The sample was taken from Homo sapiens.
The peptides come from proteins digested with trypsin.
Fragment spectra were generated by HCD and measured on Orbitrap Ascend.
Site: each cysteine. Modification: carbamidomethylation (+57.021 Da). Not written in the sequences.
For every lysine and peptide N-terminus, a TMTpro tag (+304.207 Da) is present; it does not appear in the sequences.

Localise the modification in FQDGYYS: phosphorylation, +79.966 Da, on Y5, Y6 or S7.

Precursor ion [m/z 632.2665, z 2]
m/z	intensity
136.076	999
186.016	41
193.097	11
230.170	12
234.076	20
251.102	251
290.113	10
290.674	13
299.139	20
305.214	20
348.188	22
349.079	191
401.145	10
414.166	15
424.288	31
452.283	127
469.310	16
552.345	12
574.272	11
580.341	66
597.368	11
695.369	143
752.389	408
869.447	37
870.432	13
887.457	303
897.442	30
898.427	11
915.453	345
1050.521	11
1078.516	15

FQDGYYS[+79.9663], with S7 as the site. S7 accounts for y1+ at 186.016 and b6+ at 1078.516, which Y6 cannot do. y1+ at 186.016, y2+ at 349.079 and b5+ at 915.453: consistent with S7, not with Y5.

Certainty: 99%
Matched peaks: Y immonium 136.076, y1+ 186.016, y2-H3PO4+ 251.102, cleaved tag 305.214, y2+ 349.079, y3-H3PO4+ 414.166, a1+ 424.288, b1+ 452.283, a2+ 552.345, b2+ 580.341, b3+ 695.369, b4+ 752.389, a5+ 887.457, b5-H2O+ 897.442, b5-NH3+ 898.427, b5+ 915.453, a6+ 1050.521, b6+ 1078.516